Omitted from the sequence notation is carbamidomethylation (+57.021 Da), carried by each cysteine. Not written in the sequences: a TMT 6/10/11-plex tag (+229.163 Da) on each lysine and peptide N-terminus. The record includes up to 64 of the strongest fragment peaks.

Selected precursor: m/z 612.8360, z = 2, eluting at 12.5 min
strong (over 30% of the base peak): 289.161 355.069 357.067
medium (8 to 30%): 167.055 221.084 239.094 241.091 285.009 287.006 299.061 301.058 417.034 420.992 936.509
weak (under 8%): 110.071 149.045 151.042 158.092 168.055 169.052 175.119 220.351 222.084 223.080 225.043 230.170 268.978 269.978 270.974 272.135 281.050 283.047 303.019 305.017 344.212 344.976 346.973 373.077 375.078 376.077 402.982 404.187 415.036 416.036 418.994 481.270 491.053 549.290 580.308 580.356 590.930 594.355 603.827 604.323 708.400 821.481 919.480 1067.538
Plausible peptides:
- NHLNLN[+0.9840]NR (confident, 99%)
Monoisotopic mass: 1223.6574 Da
Precursor mass error: +0.1 ppm
Bond coverage: 7 of 7
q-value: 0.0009
Taxon: Oceanidesulfovibrio marinus
Measured neutral mass: 1223.657 Da
Order not fixed by the main ion series: none
What each peak is: 110.071 -> H immonium | 158.092 -> y1-NH3 | 175.119 -> y1 | 230.170 -> tag ion | 272.135 -> y2-NH3 | 289.161 -> y2 | 344.212 -> b1 | 404.187 -> y3 | 481.270 -> b2 | 594.355 -> b3 | 603.827 -> precursor-H2O^2 | 604.323 -> precursor-NH3^2 | 708.400 -> b4 | 821.481 -> b5 | 919.480 -> b6-NH3 | 936.509 -> b6

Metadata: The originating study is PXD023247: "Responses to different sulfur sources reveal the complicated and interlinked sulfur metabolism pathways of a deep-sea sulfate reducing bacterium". The sample was sourced from Oceanidesulfovibrio marinus. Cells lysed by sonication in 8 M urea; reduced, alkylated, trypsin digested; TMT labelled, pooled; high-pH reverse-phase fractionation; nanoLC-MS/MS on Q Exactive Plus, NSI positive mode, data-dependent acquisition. The digestion used trypsin. Spectra were acquired by HCD fragmentation; the instrument was Q Exactive Plus.